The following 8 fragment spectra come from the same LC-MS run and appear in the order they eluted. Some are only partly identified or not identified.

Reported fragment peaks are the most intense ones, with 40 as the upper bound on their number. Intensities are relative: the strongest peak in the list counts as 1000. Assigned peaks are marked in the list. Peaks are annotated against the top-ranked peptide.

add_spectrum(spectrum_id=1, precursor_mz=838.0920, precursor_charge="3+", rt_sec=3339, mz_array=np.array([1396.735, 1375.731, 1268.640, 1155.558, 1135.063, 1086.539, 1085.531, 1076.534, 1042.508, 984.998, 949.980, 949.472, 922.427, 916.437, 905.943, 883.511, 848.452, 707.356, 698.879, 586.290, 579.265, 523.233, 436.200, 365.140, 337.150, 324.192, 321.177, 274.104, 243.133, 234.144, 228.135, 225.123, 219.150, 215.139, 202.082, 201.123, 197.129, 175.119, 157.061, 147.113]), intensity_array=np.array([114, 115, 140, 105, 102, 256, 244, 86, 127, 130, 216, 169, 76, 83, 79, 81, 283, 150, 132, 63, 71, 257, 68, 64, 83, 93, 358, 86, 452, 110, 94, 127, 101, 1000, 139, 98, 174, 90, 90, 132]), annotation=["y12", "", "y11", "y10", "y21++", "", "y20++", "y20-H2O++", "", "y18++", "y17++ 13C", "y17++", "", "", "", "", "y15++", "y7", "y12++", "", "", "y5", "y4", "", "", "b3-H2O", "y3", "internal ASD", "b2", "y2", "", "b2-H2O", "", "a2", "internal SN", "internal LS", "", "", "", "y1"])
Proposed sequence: EIVSNASDALDKIRYEALSDSSK as its M+1 isotope - confident, 99%

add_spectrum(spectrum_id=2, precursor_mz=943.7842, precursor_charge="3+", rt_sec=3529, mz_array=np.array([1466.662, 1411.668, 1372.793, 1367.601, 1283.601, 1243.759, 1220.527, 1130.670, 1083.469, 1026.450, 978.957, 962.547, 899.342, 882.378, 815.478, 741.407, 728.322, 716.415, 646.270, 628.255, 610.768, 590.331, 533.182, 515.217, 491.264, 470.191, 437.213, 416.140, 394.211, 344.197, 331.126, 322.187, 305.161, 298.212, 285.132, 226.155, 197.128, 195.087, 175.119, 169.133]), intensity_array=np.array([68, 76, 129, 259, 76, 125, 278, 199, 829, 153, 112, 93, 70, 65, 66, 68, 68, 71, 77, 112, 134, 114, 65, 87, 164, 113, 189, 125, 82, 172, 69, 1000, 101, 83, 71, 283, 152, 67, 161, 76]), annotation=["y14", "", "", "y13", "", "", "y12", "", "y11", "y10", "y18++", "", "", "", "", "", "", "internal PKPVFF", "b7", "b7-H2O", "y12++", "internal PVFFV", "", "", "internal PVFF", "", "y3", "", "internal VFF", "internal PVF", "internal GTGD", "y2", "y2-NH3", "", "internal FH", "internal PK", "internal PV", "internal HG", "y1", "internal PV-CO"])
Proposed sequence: LGTGDSDPKPVFFVFHGGSGSSVDDFR as its M+2 isotope - probable, 90%

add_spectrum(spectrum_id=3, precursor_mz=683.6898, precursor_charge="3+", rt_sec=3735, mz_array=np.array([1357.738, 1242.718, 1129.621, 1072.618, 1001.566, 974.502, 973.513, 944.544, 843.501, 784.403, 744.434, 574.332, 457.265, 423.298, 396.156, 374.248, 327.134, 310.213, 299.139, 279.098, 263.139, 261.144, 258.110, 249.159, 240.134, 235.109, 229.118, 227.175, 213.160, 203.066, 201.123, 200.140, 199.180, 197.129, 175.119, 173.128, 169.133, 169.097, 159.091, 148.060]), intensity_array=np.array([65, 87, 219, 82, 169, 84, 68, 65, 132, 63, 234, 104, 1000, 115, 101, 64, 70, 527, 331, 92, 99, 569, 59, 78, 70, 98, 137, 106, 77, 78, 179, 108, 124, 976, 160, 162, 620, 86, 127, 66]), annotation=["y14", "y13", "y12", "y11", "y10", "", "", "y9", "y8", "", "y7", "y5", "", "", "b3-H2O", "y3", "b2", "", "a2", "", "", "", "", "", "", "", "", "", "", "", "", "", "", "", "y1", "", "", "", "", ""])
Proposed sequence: YYSIYDLGAGTVGLAEAKR as its M+2 isotope - confident, 99%

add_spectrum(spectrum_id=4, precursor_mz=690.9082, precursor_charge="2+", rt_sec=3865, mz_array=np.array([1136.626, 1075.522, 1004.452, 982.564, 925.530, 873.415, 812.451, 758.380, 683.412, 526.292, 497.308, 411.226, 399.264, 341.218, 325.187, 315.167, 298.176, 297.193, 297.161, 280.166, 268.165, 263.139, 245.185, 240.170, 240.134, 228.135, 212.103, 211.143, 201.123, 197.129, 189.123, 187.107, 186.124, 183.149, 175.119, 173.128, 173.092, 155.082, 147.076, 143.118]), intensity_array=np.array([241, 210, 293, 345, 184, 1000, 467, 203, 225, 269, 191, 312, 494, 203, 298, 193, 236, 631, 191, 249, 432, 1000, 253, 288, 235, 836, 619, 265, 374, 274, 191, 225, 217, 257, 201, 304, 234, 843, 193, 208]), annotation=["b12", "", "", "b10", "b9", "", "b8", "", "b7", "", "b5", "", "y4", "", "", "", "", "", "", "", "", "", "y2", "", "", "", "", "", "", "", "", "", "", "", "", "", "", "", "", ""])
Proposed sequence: TGKPLSVELGPGLL - probable, 90%

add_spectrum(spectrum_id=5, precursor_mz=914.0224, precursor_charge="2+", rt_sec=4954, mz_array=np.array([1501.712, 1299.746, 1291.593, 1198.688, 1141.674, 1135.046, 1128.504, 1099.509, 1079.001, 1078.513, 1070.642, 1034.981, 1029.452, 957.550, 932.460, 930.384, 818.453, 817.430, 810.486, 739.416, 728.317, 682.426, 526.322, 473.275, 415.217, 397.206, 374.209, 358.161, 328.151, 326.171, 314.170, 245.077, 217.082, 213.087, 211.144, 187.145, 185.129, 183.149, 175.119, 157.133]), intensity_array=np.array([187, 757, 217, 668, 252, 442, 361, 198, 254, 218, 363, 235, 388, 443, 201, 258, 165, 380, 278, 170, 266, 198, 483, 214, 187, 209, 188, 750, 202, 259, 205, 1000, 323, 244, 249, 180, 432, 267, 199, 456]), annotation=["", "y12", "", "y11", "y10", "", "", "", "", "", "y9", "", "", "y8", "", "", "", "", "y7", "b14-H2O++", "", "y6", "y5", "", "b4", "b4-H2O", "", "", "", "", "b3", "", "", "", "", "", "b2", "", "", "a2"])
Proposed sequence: ALETLTGALFQRPPLIS - confident, 99%

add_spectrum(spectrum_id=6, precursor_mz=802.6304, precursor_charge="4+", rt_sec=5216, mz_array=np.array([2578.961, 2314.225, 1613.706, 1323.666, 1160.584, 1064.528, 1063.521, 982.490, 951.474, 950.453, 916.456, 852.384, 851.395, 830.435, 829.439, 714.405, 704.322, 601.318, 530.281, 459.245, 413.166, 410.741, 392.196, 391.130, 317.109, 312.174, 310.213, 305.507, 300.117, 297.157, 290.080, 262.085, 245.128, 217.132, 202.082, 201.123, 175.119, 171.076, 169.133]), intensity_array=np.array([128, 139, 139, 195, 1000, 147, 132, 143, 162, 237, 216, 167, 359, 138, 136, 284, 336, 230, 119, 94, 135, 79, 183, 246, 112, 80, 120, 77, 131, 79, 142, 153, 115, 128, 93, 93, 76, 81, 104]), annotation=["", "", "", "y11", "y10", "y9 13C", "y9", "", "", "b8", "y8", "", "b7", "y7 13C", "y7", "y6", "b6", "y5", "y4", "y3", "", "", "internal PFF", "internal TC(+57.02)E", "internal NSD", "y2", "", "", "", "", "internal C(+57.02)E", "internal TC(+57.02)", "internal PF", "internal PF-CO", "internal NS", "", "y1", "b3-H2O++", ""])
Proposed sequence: KDDTPFFVLNSDITC(+57.02)EYPFSDLAAFHR as its M+2 isotope - confident, 98%

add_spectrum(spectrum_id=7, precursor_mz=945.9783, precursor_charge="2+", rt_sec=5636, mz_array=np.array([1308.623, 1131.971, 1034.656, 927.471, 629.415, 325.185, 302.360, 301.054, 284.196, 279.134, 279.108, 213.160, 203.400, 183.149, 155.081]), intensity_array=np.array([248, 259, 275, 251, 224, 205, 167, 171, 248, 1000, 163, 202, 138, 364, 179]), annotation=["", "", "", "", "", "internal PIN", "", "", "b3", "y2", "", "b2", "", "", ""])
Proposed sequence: VLAEEFLDINGSPINPY - possible, 60%

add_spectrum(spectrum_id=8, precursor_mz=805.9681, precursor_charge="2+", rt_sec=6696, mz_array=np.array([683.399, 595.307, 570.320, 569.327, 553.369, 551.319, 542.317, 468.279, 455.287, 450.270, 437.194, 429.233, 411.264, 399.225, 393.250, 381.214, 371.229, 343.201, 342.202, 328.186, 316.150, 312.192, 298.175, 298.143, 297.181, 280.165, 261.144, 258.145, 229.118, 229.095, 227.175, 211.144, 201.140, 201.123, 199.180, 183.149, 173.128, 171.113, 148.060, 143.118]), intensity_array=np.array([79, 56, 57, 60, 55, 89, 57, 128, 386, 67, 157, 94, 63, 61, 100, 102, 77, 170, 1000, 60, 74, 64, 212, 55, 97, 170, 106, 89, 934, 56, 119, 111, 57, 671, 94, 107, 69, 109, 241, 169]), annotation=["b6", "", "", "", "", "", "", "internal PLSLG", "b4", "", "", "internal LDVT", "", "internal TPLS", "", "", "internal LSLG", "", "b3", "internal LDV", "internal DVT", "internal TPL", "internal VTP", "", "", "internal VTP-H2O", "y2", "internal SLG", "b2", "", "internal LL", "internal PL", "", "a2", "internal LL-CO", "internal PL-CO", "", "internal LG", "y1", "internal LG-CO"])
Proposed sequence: DLLLLDVTPLSLGIE - likely, 70%

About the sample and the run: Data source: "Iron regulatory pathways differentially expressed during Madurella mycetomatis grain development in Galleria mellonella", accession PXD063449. The sample material stems from Madurella mycetomatis. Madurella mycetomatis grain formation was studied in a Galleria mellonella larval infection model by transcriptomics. Experimental condition: strain: MM55; material: mycelia; treatment: iron limitation; time: 7 days; medium: iron-deplete yeast nitrogen base with glucose and glutamine, pH 6.5; extract: SDS lysate, FASP tryptic digest. Digestion protease: trypsin. Setup: Q Exactive, HCD.